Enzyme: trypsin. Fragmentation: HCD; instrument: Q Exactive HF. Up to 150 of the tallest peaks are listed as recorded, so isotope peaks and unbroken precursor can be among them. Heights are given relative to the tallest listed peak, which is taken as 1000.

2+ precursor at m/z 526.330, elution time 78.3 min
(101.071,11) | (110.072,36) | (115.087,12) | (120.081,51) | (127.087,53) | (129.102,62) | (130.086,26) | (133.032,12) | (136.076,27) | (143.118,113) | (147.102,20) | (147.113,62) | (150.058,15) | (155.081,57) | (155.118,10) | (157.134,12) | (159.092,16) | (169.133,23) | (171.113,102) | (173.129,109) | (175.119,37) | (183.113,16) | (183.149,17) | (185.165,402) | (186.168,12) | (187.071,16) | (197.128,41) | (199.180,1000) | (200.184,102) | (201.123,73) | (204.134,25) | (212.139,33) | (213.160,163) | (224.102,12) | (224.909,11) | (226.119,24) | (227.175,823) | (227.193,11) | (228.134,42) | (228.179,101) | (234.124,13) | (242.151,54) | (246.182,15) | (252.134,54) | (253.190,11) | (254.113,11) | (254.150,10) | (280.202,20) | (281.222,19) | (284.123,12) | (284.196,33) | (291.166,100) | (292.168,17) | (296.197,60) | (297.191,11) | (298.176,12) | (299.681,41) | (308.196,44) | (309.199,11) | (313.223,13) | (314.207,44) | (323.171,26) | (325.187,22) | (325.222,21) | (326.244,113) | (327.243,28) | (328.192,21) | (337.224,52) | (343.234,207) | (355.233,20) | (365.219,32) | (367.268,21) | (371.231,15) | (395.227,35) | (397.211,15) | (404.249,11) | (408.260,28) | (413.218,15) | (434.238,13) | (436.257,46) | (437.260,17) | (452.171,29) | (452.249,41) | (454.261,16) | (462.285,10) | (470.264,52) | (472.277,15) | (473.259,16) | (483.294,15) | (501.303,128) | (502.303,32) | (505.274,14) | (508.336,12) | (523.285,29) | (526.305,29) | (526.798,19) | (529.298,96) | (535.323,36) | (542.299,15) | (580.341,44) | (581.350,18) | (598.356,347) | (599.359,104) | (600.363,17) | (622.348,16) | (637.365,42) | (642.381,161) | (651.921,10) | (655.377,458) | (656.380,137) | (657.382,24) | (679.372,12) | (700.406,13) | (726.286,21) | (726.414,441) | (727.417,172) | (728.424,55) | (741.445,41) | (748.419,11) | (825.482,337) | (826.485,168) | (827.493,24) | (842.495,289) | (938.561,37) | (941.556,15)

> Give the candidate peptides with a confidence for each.
1. LLVAGPPLSGK 0.99

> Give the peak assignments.
147.113	y1
204.134	y2
291.166	y3
404.249	y4
501.303	y5
598.356	y6
299.681	y6²⁺
655.377	y7
328.192	y7²⁺
726.414	y8
825.482	y9
938.561	y10
227.175	b2
326.244	b3
129.102	y1-H2O
130.086	y1-NH3
483.294	y5-H2O
242.151	y5-H2O²⁺
580.341	y6-H2O
637.365	y7-H2O
199.180	a2
127.087	internal GP-CO
143.118	internal VA-CO
155.081	internal GP
171.113	internal VA
173.129	internal LS-CO
183.113	internal LS-H2O
185.165	internal LV-CO
201.123	internal LS
213.160	internal LV
226.119	internal AGP
228.134	internal VAG
252.134	internal GPP
284.196	internal LVA
298.176	internal PLS
308.196	internal PPL
323.171	internal AGPP
325.187	internal VAGP
365.219	internal GPPL
395.227	internal PPLS
452.249	internal PPLSG
186.168	internal LV-CO iso1
200.184	a2 iso1
228.179	b2 iso1
292.168	y3 iso1
309.199	internal PPL iso1
502.303	y5 iso1
581.350	y6-H2O iso1
599.359	y6 iso1
600.363	y6 iso2
656.380	y7 iso1
657.382	y7 iso2
727.417	y8 iso1
728.424	y8 iso2
826.485	y9 iso1
827.493	y9 iso2